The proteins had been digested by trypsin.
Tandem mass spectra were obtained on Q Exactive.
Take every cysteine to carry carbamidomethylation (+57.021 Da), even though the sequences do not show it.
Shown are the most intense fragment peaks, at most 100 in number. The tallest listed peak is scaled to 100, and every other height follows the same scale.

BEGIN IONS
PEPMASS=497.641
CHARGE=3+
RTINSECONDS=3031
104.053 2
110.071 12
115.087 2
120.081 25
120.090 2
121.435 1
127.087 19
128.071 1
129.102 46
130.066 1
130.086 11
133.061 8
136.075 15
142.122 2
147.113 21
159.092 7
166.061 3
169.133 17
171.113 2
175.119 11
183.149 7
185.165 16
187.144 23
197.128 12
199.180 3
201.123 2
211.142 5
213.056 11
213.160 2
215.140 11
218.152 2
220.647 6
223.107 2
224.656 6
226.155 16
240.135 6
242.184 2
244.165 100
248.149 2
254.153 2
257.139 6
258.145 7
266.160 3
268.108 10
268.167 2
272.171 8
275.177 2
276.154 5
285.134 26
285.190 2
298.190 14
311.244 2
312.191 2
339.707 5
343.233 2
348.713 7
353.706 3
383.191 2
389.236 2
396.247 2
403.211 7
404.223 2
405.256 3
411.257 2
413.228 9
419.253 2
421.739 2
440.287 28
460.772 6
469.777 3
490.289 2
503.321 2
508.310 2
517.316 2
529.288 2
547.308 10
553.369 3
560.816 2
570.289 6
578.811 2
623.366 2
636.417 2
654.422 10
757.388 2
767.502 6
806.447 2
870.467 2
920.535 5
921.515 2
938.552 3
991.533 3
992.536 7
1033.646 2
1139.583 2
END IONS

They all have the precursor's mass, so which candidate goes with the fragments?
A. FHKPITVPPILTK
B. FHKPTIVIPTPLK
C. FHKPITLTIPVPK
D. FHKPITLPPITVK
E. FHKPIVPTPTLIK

C
The matched b and y ions number 8 for A, 5 for B, 14 for C, 8 for D and 8 for E.

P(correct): 99%
Peak labels: 110.071 = immonium H; 120.081 = immonium F; 129.102 = y1-18; 130.086 = y1-17; 147.113 = y1; 169.133 = internal PV-28; 183.149 = internal PI-28; 187.144 = internal IT-28; 197.128 = internal PV; 211.142 = internal PI; 215.140 = internal IT; 220.647 = y4^2+; 226.155 = y2-18; 244.165 = y2; 257.139 = a2; 266.160 = internal HK; 285.134 = b2; 312.191 = internal PIT; 343.233 = y3; 353.706 = b6-18^2+; 411.257 = internal TIPV; 413.228 = b3; 419.253 = b7^2+; 440.287 = y4; 460.772 = b8-18^2+; 469.777 = b8^2+; 517.316 = b9-18^2+; 553.369 = y5; 623.366 = b5; 654.422 = y6; 767.502 = y7; 920.535 = b8-18; 921.515 = b8-17; 938.552 = b8